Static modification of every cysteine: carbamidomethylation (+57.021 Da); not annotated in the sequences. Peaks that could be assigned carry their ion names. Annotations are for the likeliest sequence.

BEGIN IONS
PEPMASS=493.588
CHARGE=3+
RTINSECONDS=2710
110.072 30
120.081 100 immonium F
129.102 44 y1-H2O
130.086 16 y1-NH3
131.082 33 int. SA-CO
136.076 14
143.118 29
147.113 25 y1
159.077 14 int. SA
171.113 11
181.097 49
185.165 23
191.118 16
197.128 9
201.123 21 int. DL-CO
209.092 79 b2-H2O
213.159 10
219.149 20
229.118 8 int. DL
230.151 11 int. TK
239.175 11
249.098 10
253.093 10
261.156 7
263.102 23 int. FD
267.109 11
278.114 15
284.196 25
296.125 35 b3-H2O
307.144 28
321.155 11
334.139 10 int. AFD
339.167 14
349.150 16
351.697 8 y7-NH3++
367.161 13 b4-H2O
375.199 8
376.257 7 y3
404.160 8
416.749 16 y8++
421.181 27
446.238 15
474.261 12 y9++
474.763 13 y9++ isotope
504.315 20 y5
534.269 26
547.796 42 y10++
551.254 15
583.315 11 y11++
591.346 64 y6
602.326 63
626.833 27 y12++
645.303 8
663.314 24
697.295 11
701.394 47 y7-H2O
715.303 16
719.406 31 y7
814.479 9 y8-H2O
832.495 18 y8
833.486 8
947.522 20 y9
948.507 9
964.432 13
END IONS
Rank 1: EPSAFDLQSGATKK, almost certain, 99%
Modifications: none
Formula: C64H103N17O23
Explained intensity: 56%
Cleavages seen: 10 of 13
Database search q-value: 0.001
Cleavage: one end was not made by the enzyme
Residues whose order the peaks leave open: E1-P2, G10-A11, T12-K13

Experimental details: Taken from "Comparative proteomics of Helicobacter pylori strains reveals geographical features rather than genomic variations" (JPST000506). Conditions of this sample: organism: Helicobacter pylori. Proteolysis was carried out with trypsin.